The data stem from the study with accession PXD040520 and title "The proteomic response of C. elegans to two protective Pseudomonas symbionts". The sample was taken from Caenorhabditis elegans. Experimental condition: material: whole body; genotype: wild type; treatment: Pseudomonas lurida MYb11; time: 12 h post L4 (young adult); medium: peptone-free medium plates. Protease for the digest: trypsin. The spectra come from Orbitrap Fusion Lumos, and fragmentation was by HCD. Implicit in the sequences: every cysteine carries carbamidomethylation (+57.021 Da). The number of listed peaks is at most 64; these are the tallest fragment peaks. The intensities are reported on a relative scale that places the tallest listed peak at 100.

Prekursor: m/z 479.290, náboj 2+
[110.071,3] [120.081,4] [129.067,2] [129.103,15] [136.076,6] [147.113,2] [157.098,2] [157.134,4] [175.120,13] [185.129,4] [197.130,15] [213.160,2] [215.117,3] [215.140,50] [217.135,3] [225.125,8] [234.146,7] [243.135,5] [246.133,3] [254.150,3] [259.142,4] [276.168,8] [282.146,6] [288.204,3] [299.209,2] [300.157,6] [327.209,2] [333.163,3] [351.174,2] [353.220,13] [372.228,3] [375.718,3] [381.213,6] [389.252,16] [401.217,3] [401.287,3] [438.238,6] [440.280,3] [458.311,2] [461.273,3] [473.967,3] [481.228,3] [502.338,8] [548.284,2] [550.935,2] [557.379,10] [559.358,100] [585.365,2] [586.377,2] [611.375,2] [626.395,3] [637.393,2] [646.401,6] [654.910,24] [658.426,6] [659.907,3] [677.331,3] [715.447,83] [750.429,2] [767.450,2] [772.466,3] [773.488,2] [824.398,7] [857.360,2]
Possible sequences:
#1 EIGVGLITR (confidence 99%)
Mods: none
Protein match: Fatty acid-binding protein homolog 7 (lbp-7, O02323)
Taxon: Caenorhabditis elegans
Precursor neutral mass: 956.565 Da
Ion assignments:
internal GV-CO	129.103
internal GV	157.098
y1	175.120
a2	215.140
b2-H2O	225.125
b2	243.135
y2-NH3	259.142
y2	276.168
b3-H2O	282.146
b3	300.157
y3-NH3	372.228
b4-H2O	381.213
y3	389.252
b5-H2O	438.238
y4	502.338
y5	559.358
y6	658.426
y7	715.447